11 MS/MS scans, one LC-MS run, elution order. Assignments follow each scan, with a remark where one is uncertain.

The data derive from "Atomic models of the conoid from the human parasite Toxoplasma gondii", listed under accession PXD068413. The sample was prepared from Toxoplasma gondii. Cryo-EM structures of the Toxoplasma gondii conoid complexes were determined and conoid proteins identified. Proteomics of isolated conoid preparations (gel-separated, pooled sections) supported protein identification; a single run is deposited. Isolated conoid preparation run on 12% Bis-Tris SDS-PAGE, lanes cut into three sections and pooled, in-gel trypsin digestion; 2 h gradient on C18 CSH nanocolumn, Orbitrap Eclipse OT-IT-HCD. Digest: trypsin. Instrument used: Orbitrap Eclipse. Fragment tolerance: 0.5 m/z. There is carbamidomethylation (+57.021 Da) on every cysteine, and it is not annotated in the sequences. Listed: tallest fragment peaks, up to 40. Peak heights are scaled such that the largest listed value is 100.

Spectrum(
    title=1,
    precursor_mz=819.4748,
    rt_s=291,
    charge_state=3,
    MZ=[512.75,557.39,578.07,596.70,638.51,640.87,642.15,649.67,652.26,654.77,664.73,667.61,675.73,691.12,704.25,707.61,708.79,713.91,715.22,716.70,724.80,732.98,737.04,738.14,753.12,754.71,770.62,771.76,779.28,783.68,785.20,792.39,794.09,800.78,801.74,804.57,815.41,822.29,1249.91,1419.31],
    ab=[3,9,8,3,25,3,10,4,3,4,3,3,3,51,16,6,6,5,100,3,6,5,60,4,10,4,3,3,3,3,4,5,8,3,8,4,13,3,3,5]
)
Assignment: none found

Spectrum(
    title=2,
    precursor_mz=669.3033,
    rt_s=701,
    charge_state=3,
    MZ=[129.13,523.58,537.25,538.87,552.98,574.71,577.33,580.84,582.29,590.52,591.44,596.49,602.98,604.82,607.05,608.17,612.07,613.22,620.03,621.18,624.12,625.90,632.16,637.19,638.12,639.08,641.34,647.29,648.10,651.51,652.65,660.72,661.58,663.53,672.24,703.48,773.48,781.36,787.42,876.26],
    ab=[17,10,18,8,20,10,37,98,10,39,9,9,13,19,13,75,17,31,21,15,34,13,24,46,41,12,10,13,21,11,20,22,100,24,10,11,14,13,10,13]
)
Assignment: no reliable match

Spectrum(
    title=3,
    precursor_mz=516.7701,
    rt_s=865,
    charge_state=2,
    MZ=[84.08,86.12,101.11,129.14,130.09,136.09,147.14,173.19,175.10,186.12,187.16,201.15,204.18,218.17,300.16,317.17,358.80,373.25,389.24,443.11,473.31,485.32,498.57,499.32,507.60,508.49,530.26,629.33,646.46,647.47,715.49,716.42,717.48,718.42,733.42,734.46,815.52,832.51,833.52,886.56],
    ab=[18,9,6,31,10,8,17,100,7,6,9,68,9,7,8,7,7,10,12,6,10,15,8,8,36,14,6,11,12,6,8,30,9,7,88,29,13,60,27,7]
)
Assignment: SLVSQENAGK
Estimated probability: 98%
PTMs: none; Elemental formula: C42H73N13O17; Matched intensity: 76%; Protein match: Copper transport protein (TGRH88_062940, A0A7J6JWJ9); Species: Toxoplasma gondii
Matched peaks: a2 = 173.19 | y7 = 733.42 | b2 = 201.15 | y8 = 832.51 | prec-H2O^2+ = 507.60 | y1-H2O = 129.14 | y7 iso1 = 734.46 | y8 iso1 = 833.52 | y1 = 147.14 | y8-NH3 = 815.52 | y6 = 646.46 | y4 = 389.24 | y6-NH3 = 629.33 | y9^2+ = 473.31 | immonium L/I = 86.12 | y2-NH3 = 187.16 | y2 = 204.18 | b3 = 300.16 | y7-H2O = 715.49 | b9 = 886.56 | y6 iso1 = 647.47 | y2-H2O = 186.12

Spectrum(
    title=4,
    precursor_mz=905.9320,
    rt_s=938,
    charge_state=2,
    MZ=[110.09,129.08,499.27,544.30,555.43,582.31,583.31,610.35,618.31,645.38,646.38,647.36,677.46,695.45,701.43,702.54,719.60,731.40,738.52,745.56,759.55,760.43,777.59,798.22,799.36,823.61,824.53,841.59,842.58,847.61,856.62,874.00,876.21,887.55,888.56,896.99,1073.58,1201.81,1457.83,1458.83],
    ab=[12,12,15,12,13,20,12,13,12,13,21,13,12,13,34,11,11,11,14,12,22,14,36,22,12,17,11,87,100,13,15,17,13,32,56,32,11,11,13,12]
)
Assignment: none found

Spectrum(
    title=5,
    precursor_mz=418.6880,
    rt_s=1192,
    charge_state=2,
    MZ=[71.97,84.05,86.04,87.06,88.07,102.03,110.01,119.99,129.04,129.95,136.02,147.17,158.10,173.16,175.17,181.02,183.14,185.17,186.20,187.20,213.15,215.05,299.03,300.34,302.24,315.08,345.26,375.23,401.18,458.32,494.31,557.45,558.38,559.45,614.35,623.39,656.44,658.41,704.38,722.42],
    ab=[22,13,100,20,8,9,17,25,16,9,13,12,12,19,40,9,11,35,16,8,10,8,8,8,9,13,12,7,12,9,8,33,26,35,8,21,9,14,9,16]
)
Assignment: unassigned

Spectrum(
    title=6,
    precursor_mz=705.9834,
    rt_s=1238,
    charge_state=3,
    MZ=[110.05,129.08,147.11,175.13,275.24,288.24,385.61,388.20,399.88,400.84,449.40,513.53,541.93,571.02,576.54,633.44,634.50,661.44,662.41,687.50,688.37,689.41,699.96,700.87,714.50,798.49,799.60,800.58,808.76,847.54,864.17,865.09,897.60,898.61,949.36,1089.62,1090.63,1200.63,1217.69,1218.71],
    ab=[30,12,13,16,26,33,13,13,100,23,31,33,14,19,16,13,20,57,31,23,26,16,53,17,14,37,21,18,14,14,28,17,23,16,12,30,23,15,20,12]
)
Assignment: no confident match

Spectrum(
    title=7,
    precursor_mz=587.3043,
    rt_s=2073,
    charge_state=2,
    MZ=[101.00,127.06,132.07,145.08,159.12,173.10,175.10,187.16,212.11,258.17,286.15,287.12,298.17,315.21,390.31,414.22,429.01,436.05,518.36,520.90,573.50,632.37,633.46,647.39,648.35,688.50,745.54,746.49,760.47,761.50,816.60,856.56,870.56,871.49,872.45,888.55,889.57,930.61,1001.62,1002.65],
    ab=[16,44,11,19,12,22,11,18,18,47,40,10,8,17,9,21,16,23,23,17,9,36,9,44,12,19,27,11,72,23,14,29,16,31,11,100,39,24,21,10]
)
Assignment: VWQLEQTNR
Estimated probability: 98%
PTMs: none; Elemental formula: C51H80N16O16; Matched intensity: 53%; Protein match: PH domain-containing protein (TGME49_208340, S8GKP6); Species: Toxoplasma gondii
Matched peaks: y7 = 888.55 | y6 = 760.47 | a2 = 258.17 | y5 = 647.39 | b2 = 286.15 | y7 iso1 = 889.57 | y7-NH3 = 871.49 | y4 = 518.36 | y6 iso1 = 761.50 | b3 = 414.22 | y7-H2O = 870.56 | immonium W = 159.12 | y5 iso1 = 648.35 | y7-NH3 iso1 = 872.45 | y1 = 175.10 | y3 = 390.31

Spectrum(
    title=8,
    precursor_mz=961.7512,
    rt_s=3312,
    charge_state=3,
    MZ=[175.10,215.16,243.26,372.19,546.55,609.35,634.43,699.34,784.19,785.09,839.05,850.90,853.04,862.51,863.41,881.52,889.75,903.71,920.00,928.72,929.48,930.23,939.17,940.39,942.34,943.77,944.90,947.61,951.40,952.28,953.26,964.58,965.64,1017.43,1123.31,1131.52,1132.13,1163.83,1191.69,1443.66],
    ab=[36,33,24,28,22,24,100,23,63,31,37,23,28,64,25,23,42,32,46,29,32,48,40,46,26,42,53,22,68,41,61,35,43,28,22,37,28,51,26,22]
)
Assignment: EIEVSPPQHM(ox)YCANTM(ox)TPEQFADR
Estimated probability: 65%
Matched peaks: y7 = 862.51 | y19^2+ = 1163.83 | y1 = 175.10 | a2 = 215.16 | b9 = 1017.43 | b3 = 372.19 | b2 = 243.26 | y22^3+ = 881.52

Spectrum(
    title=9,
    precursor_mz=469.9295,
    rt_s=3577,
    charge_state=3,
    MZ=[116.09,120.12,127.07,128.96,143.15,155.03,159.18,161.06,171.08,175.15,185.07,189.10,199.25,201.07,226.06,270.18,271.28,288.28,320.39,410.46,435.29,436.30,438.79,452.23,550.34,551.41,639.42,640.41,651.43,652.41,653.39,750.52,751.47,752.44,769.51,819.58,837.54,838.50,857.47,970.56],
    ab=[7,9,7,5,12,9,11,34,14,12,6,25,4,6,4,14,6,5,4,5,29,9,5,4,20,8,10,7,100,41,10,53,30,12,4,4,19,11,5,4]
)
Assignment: GPIAVLAFPHETR
Estimated probability: 45%
Matched peaks: y1 = 175.15 | y5 = 639.42 | immonium F = 120.12 | b2 = 155.03 | a2 = 127.07 | y7 = 857.47 | b8 = 769.51 | y5^2+ = 320.39 | y8 = 970.56

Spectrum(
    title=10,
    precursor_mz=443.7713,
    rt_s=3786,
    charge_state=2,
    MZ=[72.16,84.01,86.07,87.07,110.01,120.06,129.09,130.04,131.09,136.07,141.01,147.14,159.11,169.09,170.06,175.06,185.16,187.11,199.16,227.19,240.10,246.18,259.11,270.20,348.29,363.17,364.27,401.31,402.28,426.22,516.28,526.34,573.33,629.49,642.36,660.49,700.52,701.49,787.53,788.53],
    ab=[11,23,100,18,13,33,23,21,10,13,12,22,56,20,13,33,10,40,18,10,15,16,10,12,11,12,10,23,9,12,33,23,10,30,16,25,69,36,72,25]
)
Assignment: VSALDLIR
Estimated probability: 95%
PTMs: none; Elemental formula: C39H71N11O12; Matched intensity: 58%; Protein match: ABC1 family protein (TGRH88_060870, A0A7J6JUP0); Species: Toxoplasma gondii
Matched peaks: immonium L/I = 86.07 | y7 = 787.53 | y6 = 700.52 | a2 = 159.11 | b2 = 187.11 | y6 iso1 = 701.49 | y4 = 516.28 | y1 = 175.06 | y5 = 629.49 | y7 iso1 = 788.53 | y3 = 401.31 | b2-H2O = 169.09 | b3-H2O = 240.10 | y2-H2O = 270.20

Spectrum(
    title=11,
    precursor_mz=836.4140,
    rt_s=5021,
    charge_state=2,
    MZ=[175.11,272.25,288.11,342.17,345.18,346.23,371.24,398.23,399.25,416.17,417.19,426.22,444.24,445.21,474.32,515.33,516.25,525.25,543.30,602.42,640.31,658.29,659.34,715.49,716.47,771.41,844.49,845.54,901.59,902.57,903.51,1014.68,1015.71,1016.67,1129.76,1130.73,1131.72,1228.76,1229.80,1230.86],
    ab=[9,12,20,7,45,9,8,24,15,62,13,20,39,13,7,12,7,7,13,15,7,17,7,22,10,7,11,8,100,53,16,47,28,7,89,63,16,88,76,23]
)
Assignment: no peptide assigned